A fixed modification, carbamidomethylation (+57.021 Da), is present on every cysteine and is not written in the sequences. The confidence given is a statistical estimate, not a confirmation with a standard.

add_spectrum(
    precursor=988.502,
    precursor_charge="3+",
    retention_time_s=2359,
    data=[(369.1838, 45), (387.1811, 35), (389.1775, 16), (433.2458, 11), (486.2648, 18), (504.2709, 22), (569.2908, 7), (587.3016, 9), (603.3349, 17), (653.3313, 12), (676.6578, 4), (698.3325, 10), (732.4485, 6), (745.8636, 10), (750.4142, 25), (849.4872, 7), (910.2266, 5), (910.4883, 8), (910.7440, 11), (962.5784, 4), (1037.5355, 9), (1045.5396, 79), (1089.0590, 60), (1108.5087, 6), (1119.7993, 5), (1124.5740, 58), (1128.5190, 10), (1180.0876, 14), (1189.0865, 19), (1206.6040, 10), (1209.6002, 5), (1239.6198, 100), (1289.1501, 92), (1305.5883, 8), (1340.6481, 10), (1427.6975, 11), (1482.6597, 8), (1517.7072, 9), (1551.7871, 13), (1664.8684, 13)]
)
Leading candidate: (ac)-ASSVVTEASPTNLNSKEEDLVFVAGATGK [35%]
Measured neutral mass: 2962.484 Da
Matched peaks: b4-H2O = 369.1838 | b4 = 387.1811 | y5 = 433.2458 | b5 = 486.2648 | y6 = 504.2709 | b6-H2O = 569.2908 | b6 = 587.3016 | y7 = 603.3349 | b7-H2O = 698.3325 | y8 = 750.4142 | y9 = 849.4872 | y10 = 962.5784 | y20++ = 1045.5396 | y21++ = 1089.0590 | y22++ = 1124.5740 | y23-H2O++ = 1180.0876 | y23++ = 1189.0865 | y24++ = 1239.6198 | y25++ = 1289.1501 | y16 = 1664.8684

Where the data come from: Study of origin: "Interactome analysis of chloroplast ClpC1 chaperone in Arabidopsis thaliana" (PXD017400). Taxonomy: Arabidopsis thaliana. The protein sample was treated with trypsin for digestion. Spectra were acquired on Q Exactive.